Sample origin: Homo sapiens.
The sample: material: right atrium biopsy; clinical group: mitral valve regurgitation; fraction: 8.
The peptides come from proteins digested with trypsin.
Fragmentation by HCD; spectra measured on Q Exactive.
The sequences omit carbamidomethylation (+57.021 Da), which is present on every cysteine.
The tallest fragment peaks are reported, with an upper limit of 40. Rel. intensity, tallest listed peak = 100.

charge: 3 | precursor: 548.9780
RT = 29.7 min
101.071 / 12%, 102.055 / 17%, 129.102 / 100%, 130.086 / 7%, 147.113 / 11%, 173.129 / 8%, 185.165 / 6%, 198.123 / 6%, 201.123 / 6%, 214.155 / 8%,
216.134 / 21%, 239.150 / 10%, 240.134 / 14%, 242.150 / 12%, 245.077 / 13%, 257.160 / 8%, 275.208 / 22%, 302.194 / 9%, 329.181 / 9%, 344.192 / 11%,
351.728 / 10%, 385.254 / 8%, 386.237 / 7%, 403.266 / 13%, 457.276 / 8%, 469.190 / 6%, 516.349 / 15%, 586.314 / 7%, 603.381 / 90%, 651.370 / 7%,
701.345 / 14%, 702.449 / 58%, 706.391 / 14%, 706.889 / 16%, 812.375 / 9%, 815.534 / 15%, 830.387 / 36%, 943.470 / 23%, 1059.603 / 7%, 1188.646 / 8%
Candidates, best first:
1. SKQLEDELVSLQKK - 99%
Share of listed intensity explained: 95% | Observed mass: 1643.912 Da
Annotated peaks:
  101.071 Q immonium
  102.055 E immonium
  129.102 y(1)-18
  130.086 y(1)-17
  147.113 y(1)
  173.129 internal SL-28
  198.123 b(2)-18
  201.123 internal SL
  214.155 internal QL-28
  216.134 b(2)
  242.150 internal QL
  245.077 internal ED
  257.160 internal KQ
  275.208 y(2)
  302.194 y(5)(2+)
  329.181 internal SLQ
  344.192 b(3)
  351.728 y(6)(2+)
  385.254 y(3)-18
  386.237 y(3)-17
  403.266 y(3)
  457.276 b(4)
  516.349 y(4)
  586.314 b(5)
  603.381 y(5)
  651.370 y(11)(2+)
  701.345 b(6)
  702.449 y(6)
  706.391 y(12)-18(2+)
  706.889 y(12)-17(2+)
  812.375 b(7)-18
  815.534 y(7)
  830.387 b(7)
  943.470 b(8)
  1059.603 y(9)
  1188.646 y(10)